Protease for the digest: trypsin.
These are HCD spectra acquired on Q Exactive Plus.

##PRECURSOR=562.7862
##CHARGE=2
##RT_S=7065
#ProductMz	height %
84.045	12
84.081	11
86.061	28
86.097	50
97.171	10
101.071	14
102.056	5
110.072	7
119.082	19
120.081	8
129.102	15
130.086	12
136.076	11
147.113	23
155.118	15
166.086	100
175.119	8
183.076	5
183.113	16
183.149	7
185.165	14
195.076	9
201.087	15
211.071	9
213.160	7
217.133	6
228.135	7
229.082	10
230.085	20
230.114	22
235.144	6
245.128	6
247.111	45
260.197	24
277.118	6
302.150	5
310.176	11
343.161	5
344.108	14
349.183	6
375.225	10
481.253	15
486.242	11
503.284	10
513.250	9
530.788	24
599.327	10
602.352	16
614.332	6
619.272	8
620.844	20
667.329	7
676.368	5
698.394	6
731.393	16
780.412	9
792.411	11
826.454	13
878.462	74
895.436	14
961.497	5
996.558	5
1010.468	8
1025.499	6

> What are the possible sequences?
VM[Oxidation]FEVQDLK
Probability: 99%
Lower-ranked matches: none

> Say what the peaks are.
{"84.045": "E-H2O immonium", "84.081": "K-NH3 immonium", "86.097": "L/I immonium", "101.071": "Q immonium", "102.056": "E immonium", "120.081": "F immonium", "129.102": "y1-H2O", "130.086": "y1-NH3", "147.113": "y1", "183.113": "b2-CH4SO", "247.111": "b2", "260.197": "y2", "343.161": "int. VQD", "375.225": "y3", "481.253": "y8-CH4SO++", "503.284": "y4", "513.250": "y8++", "530.788": "p-CH4SO++", "602.352": "y5", "731.393": "y6", "878.462": "y7", "961.497": "y8-CH4SO", "1025.499": "y8"}

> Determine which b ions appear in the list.
b2.

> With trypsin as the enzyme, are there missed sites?
It has none.